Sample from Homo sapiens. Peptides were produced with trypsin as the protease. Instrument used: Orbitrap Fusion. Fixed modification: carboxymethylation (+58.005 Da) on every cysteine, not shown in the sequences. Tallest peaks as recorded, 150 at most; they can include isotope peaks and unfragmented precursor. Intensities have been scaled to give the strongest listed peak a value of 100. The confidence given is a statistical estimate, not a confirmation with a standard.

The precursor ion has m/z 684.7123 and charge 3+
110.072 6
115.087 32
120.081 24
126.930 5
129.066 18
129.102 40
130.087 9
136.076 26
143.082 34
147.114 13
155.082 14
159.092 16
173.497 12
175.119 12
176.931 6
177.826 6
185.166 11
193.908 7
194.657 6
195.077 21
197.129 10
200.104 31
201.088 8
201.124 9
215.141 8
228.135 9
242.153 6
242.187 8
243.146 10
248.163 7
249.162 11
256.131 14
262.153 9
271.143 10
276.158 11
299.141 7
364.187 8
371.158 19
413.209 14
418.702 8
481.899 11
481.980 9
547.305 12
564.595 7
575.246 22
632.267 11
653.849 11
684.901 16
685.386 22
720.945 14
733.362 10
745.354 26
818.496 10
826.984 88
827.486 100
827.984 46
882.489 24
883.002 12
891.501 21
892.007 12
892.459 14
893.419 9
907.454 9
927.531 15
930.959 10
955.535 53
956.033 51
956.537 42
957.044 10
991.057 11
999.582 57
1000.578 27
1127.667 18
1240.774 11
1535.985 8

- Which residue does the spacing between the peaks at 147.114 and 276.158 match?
  Taking the difference yields 129.044, in agreement with glutamate (E), residue mass 129.043.

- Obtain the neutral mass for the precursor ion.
  Multiplying (m/z − 1.00728) by 3 gives a neutral mass of 2051.115 Da.

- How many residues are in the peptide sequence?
  The peptide is 20 residues long.

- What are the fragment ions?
  147.114 y1
276.158 y2
547.305 y5
999.582 y9
1127.667 y10
1240.774 y11
720.945 y13++
826.984 y15++
891.501 y16++
955.535 y18++
991.057 y19++
143.082 b2
200.104 b3
271.143 b4
129.102 y1-H2O
130.087 y1-NH3
882.489 y16-H2O++
883.002 y16-NH3++
907.454 b10-H2O
115.087 a2
243.146 a4
129.066 int(AG)
201.088 int(AE)
201.124 int(SI)
242.187 int(LK)
413.209 int(PDSI)
827.486 y15++ M+1
827.984 y15++ M+2
892.007 y16++ M+1
956.033 y18++ M+1
956.537 y18++ M+2
957.044 y18++ M+3
1000.578 y9 M+1

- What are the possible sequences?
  {"AAGAEPDSILKPELLSAIEK": 0.99}

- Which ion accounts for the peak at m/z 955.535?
  m/z 955.535 corresponds to y18++, i.e. the last 18 residues (GAEPDSILKPELLSAIEK), charge 2+.